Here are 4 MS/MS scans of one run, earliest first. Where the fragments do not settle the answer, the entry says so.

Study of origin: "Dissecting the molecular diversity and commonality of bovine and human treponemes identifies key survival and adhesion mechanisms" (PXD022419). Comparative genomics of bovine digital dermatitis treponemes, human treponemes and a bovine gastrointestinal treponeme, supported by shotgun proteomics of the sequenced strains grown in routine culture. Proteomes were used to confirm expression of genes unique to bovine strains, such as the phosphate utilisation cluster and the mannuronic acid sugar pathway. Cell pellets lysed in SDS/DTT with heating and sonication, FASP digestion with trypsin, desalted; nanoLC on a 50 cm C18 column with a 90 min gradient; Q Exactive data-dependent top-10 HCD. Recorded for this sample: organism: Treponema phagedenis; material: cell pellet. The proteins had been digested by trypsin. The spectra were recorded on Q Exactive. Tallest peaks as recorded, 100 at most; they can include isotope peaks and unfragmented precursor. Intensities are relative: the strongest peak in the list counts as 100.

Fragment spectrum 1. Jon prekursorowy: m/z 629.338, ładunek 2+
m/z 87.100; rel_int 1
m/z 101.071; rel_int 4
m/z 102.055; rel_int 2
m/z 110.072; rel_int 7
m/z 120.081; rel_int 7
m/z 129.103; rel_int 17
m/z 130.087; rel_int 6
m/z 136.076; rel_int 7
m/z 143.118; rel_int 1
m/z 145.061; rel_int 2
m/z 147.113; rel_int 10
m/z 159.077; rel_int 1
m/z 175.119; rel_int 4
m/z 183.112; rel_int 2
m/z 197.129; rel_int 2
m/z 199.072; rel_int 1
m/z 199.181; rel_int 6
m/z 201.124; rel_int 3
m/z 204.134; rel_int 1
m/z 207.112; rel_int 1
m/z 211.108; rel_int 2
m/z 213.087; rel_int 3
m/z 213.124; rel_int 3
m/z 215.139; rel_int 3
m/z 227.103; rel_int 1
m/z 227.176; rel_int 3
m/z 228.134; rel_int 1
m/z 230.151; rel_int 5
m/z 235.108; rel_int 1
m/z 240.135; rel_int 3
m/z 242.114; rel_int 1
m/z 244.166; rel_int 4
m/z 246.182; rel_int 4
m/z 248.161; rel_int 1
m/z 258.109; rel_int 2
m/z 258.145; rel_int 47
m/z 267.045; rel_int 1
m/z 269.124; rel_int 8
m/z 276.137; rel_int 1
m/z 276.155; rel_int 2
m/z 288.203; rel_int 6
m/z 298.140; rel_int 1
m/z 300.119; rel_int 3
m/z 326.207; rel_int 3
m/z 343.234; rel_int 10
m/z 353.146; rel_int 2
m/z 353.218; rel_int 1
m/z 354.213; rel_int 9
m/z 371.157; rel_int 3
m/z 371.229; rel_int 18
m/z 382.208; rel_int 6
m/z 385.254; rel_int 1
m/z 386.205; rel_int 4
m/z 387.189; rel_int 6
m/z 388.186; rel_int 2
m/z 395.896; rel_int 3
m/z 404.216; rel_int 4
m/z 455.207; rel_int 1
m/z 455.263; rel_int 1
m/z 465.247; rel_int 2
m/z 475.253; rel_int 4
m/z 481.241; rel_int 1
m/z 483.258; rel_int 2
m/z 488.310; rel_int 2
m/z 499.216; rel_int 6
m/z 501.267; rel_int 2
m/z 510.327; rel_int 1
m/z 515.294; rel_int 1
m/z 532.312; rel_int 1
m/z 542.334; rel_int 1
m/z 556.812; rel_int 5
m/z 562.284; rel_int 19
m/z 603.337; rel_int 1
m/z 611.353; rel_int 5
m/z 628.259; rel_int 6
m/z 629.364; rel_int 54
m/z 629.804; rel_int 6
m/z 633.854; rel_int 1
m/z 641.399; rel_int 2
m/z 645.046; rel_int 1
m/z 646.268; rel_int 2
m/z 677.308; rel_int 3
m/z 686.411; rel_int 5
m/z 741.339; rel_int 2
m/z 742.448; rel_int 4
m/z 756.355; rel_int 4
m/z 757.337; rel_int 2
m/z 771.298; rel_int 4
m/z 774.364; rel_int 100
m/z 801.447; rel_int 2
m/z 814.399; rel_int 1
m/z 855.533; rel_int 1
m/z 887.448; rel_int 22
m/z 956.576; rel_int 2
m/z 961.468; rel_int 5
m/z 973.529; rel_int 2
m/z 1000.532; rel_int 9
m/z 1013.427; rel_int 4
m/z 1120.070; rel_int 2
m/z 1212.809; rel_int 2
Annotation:
147.11	y1+ +K
276.16	y2+ +E
404.22	y3+ +Q
475.25	y4+ +A
562.28	y5+ +S
677.31	y6+ +D
774.36	y7+ +P
887.45	y8+ +I
1000.53	y9+ +I
145.06	b2+ +SG
258.15	b3+ +I
371.23	b4+ +I
129.10	y1-H2O+
130.09	y1-NH3+
386.21	y3-H2O+
387.19	y3-NH3+
756.36	y7-H2O+
757.34	y7-NH3+
240.14	b3-H2O+
353.22	b4-H2O+
230.15	a3+
343.23	a4+
159.08	SA internal
199.18	II-CO internal
213.09	PD internal
227.18	II internal
258.11	QE internal
300.12	PDS internal
371.16	PDSA internal
499.22	PDSAQ internal
628.26	PDSAQE internal
101.07	Q immonium
102.06	E immonium
Possible peptides:
* SGIIIPDSAQEK (prob. 0.99)
Measured neutral mass: 1256.661 Da

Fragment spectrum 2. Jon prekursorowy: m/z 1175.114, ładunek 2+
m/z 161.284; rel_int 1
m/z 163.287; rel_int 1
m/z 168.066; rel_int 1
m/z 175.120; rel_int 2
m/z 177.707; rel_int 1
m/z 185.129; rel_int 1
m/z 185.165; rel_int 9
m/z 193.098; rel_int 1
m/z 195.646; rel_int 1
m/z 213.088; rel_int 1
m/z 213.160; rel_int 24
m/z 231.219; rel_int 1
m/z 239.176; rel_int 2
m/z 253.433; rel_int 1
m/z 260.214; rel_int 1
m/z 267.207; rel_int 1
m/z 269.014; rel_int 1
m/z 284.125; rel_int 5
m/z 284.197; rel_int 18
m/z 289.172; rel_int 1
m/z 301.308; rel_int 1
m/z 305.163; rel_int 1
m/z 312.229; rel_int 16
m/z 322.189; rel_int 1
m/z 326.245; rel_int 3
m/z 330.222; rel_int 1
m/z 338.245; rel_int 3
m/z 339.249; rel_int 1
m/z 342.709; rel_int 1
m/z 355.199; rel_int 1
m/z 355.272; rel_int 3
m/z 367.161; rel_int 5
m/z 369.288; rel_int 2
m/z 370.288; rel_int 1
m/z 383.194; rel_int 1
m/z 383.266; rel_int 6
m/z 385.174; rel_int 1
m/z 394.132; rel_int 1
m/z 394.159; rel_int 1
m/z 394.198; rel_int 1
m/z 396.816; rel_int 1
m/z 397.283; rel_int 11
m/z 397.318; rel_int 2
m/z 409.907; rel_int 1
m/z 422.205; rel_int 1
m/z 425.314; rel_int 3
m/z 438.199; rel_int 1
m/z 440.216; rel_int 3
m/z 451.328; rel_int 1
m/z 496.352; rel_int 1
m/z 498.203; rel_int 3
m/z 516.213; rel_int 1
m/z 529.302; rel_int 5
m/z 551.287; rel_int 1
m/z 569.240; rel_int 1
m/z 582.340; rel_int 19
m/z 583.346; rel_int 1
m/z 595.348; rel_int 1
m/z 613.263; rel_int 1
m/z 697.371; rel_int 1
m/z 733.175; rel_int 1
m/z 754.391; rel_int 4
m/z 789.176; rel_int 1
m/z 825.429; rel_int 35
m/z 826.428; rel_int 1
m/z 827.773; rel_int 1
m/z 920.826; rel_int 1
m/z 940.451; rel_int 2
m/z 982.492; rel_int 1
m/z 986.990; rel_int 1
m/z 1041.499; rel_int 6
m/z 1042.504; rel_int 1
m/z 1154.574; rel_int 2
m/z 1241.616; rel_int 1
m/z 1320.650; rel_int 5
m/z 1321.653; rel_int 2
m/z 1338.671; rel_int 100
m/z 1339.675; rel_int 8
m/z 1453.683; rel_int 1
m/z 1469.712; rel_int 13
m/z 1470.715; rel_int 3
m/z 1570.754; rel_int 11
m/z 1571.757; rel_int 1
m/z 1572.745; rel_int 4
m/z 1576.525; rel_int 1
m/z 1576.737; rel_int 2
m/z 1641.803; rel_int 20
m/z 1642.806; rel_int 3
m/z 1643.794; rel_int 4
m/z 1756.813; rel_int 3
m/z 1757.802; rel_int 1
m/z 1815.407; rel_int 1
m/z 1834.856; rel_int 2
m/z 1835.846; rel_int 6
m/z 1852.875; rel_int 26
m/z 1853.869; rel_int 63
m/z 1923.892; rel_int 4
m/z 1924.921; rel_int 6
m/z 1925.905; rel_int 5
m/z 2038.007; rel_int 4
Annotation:
175.12	y1+ +R
322.19	y2+ +F
582.34	y4+ +FI
697.37	y5+ +D
754.39	y6+ +G
825.43	y7+ +A
940.45	y8+ +D
1041.50	y9+ +T
1154.57	y10+ +I
1241.62	y11+ +S
1338.67	y12+ +P
1756.81	y16+
1853.87	y17+ +P
1924.92	y18+ +A
2038.01	y19+ +I
213.16	b2+ +VL
312.23	b3+ +V
425.31	b4+ +I
496.35	b5+ +A
305.16	y2-NH3+
1320.65	y12-H2O+
1835.85	y17-H2O+
185.17	a2+
397.32	a4+
185.13	IA internal
284.20	VIA internal
326.25	LVI internal
397.28	LVIA internal
516.21	PAAT[+27.9949]M[+15.9949] internal
613.26	PAAT[+27.9949]M[+15.9949]P internal
583.35	y4+ M+1
826.43	y7+ M+1
1042.50	y9+ M+1
1321.65	y12-H2O+ M+1
1339.68	y12+ M+1
1757.80	y16+ M+1
Possible peptides:
* VLVIAPAAT[+27.9949]M[+15.9949]PSITDAGDFIFR (prob. 0.85)
Measured neutral mass: 2348.213 Da

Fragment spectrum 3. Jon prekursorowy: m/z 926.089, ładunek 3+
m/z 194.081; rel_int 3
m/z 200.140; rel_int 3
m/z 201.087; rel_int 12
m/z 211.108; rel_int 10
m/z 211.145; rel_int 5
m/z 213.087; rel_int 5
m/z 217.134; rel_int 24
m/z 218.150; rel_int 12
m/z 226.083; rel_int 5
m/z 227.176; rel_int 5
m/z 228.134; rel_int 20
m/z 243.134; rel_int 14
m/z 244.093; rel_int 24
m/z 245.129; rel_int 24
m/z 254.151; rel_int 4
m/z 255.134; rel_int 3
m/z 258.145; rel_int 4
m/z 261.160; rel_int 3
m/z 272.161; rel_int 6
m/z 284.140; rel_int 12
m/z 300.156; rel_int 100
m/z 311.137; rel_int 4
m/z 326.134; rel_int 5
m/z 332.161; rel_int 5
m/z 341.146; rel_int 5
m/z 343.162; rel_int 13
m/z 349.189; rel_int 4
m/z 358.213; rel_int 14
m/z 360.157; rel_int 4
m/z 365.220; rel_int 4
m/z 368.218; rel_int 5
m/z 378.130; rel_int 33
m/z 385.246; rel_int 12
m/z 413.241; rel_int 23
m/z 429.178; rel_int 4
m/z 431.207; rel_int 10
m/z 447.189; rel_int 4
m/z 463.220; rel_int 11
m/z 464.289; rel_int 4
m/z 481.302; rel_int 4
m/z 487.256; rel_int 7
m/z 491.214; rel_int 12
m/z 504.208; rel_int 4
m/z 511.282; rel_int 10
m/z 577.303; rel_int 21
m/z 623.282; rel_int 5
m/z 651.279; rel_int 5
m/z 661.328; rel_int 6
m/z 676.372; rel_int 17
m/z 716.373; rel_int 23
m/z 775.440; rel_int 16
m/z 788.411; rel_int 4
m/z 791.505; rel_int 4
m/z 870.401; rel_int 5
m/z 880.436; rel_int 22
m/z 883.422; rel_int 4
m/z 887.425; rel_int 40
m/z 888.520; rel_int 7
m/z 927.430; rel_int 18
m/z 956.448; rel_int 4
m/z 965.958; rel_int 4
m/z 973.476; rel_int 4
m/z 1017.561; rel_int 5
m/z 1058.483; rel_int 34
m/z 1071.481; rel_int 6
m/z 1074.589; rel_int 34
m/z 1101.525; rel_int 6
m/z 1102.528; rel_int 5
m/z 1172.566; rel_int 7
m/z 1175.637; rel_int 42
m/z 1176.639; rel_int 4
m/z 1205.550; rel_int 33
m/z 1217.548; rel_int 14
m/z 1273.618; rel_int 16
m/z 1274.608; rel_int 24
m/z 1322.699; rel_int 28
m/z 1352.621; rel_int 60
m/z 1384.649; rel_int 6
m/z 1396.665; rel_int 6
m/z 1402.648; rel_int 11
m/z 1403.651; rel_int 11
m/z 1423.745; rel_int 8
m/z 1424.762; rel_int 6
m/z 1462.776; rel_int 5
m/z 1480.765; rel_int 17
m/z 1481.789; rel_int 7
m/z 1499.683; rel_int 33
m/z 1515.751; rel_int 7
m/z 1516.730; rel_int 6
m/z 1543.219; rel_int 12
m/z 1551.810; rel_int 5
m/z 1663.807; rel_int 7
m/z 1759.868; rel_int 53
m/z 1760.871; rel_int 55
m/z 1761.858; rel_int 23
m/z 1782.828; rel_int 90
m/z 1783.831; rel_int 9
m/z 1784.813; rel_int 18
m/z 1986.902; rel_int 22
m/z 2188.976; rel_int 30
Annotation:
661.33	y5+
887.43	y7+ +PE
1058.48	y9+ +GN
1205.55	y10+ +F
1352.62	y11+ +F
1499.68	y12+ +F
1782.83	y14+ +PW
1986.90	y16+ +GF
2188.98	y18+ +SD
228.13	b2+ +VQ
343.16	b3+ +D
258.15	y2-H2O+
870.40	y7-NH3+
956.45	y15-H2O++
211.11	b2-NH3+
326.13	b3-NH3+
200.14	a2+
332.16	PFS internal
341.15	QDP internal
360.16	DPF internal
431.21	FPW internal
447.19	DPFS internal
504.21	PFSDG internal
651.28	PFSDGF internal
1783.83	y14+ M+1
Possible peptides:
* VQDPFSDGFPWFFFGNPENRDEK as its M+1 isotope (prob. 0.99)
Measured neutral mass: 2775.245 Da (M+1 peak)

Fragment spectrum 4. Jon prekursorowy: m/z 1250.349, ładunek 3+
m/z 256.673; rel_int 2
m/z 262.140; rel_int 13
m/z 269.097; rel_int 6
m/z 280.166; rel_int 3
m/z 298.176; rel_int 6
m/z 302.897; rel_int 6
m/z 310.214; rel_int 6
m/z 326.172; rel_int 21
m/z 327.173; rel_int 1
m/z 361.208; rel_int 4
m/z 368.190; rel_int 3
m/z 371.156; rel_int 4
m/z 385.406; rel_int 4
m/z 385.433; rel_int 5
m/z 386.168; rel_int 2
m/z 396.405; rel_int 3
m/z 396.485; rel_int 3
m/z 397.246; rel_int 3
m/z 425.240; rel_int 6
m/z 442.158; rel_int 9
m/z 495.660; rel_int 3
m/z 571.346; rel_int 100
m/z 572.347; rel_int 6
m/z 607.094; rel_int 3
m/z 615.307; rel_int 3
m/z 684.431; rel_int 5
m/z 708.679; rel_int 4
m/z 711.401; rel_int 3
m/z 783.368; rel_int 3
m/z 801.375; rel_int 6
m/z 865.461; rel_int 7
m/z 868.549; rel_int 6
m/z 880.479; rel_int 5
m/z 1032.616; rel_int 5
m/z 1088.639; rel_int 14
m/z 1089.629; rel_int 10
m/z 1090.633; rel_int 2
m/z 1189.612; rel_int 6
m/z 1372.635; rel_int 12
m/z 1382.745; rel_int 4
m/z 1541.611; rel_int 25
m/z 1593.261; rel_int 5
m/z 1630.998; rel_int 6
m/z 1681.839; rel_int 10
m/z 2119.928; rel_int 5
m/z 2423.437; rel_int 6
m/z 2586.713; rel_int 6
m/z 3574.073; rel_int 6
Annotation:
262.14	y2+ +DK
361.21	y3+ +V
571.35	y5+ +PL
684.43	y6+ +I
868.55	y8+ +AL
1088.64	y10+ +GY
615.31	b6+
801.38	b8+ +GE
368.19	b4-H2O+
783.37	b8-H2O+
280.17	ISP-H2O internal
298.18	ISP internal
310.21	PIV internal
326.17	PLD internal
371.16	PASD internal
397.25	SPIV internal
425.24	VPLD internal
327.17	PLD internal M+1
572.35	y5+ M+1
Possible peptides:
* SGIQQTGEPASDISPIVPLDPLSLELGYALIPLVDK as its M+3 isotope (prob. 0.60)
Measured neutral mass: 3748.025 Da (M+3 peak)